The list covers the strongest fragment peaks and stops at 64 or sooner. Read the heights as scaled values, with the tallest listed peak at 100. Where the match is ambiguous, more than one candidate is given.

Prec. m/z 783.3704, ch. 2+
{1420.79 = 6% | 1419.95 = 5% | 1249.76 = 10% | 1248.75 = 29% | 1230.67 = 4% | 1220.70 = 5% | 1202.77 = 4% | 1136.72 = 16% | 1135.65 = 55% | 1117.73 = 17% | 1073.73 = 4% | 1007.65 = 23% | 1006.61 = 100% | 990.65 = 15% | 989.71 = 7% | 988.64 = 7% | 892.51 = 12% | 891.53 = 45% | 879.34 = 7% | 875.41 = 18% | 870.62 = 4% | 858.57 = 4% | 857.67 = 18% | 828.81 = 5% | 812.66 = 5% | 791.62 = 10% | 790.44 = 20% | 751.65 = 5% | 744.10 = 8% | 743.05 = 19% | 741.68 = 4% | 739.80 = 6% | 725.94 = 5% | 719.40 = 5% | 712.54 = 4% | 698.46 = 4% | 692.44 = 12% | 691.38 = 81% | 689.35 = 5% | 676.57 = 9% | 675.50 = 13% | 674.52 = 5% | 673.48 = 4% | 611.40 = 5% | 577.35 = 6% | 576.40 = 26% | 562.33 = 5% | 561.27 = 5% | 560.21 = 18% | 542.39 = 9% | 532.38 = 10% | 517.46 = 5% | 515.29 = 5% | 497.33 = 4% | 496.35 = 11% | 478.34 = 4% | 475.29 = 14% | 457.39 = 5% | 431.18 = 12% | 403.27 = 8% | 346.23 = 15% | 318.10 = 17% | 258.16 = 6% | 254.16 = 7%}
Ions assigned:
- 346.23: y3 +AQK
- 475.29: y4 +E
- 576.40: y5 +T
- 691.38: y6 +D
- 790.44: y7 +V
- 891.53: y8 +T
- 1006.61: y9 +D
- 1135.65: y10 +E
- 1248.75: y11 +L
- 698.46: y12++ +M(+15.99)
- 318.10: b3 +LGM(+15.99)
- 431.18: b4 +L
- 560.21: b5 +E
- 675.50: b6 +D
- 875.41: b8 +TV
- 990.65: b9 +D
- 1220.70: b11 +TE
- 258.16: y2-NH3
- 457.39: y4-H2O
- 673.48: y6-H2O
- 988.64: y9-H2O
- 1230.67: y11-H2O
- 542.39: b5-H2O
- 1073.73: b10-H2O
- 1202.77: b11-H2O
- 403.27: a4
- 532.38: a5
- 561.27: b5 isotope
- 577.35: y5 isotope
- 692.44: y6 isotope
- 791.62: y7 isotope
- 892.51: y8 isotope
- 1007.65: y9 isotope
- 1136.72: y10 isotope
- 1249.76: y11 isotope
Assignment: LGM(+15.99)LEDTVDTEAQK (99%)
Formula: C64H108N16O27S
Calculated monoisotopic mass: 1564.7291 Da
Precursor mass error: -1.8 ppm
Share of listed intensity explained: 76%
Backbone bonds with an ion: 10 of 13
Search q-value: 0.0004

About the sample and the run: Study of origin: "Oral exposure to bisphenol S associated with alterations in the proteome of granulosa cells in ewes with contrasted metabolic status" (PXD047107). Source species: Ovis aries. Sample details: strain: Ile-de-France; material: granulosa cells from preovulatory follicles; fraction: gel band 3. The digestion used trypsin. Analysis was carried out on LTQ Orbitrap Velos. Fragment masses are of low resolution, good to about 0.5 m/z.